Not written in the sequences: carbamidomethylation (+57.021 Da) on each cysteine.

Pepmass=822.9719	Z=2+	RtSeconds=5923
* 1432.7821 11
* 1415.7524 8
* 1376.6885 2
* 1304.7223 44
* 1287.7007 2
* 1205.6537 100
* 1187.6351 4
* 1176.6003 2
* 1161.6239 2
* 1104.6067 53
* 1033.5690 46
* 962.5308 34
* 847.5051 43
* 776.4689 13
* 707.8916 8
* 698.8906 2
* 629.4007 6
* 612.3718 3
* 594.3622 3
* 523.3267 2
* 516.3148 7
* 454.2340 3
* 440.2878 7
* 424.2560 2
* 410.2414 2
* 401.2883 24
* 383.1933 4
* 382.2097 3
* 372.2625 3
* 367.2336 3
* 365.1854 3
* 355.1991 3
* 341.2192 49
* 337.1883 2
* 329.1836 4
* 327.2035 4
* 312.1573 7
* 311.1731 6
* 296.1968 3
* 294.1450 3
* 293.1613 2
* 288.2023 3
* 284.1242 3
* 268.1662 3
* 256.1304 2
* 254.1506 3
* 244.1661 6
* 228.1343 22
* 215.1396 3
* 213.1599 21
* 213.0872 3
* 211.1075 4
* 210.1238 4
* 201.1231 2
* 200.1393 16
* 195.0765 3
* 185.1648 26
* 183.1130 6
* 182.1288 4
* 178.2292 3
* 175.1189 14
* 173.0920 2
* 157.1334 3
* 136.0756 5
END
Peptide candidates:
  IVQVTAADAFLDLIR (prob. 0.99)
Mods: none
Calculated monoisotopic mass: 1643.9247 Da
Error: +2.8 ppm
Intensity explained: 86%
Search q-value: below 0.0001
Protein: Excitatory amino acid transporter 1 (Slc1a3, P56564)
Residues: 161-175
Measured neutral mass: 1643.929 Da
Annotation:
173.0920 internal-TA
175.1189 y1
183.1130 internal-VT-18
185.1648 a2
200.1393 internal-VQ-28
201.1231 internal-VT
213.1599 b2
228.1343 internal-VQ
288.2023 y2
311.1731 internal-QVT-18
327.2035 internal-VQV
329.1836 internal-QVT
341.2192 b3
401.2883 y3
424.2560 y7^2
440.2878 b4
516.3148 y4
523.3267 b5-18
594.3622 b6-18
612.3718 b6
629.4007 y5
707.8916 y13-18^2
776.4689 y6
847.5051 y7
962.5308 y8
1033.5690 y9
1104.6067 y10
1187.6351 y11-18
1205.6537 y11
1287.7007 y12-17
1304.7223 y12
1415.7524 y13-17
1432.7821 y13

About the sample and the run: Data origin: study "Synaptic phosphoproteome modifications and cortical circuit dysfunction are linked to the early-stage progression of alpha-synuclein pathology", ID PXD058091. This one is from Mus musculus. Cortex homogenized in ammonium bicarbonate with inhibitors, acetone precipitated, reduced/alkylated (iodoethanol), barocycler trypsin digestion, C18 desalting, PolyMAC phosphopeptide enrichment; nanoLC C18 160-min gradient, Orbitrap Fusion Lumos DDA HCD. Experimental condition: strain: C57; material: sensorimotor cortex homogenate; treatment: monomeric alpha-synuclein (control); time: 3 months post-injection; extract: phosphopeptide enrichment (PolyMAC). The enzyme used for digestion was trypsin. Recorded with HCD fragmentation (instrument: Orbitrap Fusion Lumos).